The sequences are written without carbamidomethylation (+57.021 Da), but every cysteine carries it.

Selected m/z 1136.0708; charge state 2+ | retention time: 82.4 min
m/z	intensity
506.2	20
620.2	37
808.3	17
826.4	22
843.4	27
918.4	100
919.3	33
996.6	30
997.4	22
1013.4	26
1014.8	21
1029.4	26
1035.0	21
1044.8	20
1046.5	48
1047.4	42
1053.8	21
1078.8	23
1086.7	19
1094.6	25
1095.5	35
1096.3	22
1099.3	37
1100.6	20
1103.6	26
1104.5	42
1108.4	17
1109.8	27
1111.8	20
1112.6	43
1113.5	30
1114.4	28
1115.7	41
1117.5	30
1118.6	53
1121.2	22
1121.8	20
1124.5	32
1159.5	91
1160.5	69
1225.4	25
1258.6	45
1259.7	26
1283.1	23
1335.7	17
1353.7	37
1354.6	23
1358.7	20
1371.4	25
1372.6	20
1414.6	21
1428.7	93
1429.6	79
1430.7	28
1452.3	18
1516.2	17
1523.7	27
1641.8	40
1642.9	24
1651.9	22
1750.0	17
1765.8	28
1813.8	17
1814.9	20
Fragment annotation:
918.4 y_8
1428.7 y_13
1159.5 y_10
1429.6 y_13 iso1
1160.5 y_10 iso1
1046.5 y_9
1258.6 y_11
1112.6 b_12
1641.8 y_16
1353.7 b_14
620.2 y_5
1095.5 b_12-NH3
919.3 y_8 iso1
1113.5 b_12 iso1
843.4 b_9
1523.7 b_16
1259.7 y_11 iso1
1013.4 b_11
1029.4 y_9-NH3
1642.9 y_16 iso1
1354.6 b_14 iso1
1651.9 b_17
826.4 b_9-NH3
1814.9 y_18 iso1
1813.8 y_18
1335.7 b_14-H2O
Peptide candidates:
1. TNELGDGGVGLVLQGLQN[Deamidated]PTCK (confidence 0.60)
2. another sequence or form (confidence 0.40)
Precursor neutral mass: 2270.127 Da

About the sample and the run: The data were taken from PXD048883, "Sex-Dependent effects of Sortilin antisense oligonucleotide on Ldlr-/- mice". Taxonomy: Mus musculus. The study tests whether silencing sortilin with an antisense oligonucleotide reduces atherosclerosis and vascular calcification, and whether the effect depends on sex. Male and female Ldlr-deficient mice on a high-fat diet received a control antisense oligonucleotide or the sortilin one for 15 weeks (n=5 per group). Aortic arches were analysed by label-free proteomics. The sample: material: aortic arch; genotype: Ldlr knockout; medium: high-fat diet; time: 15 weeks of treatment; treatment: control antisense oligonucleotide (ASO-CT). The enzyme used for digestion was trypsin. The instrument was Orbitrap Fusion Lumos, and the fragmentation method was CID. The fragment scans are low resolution (about ±0.5 m/z).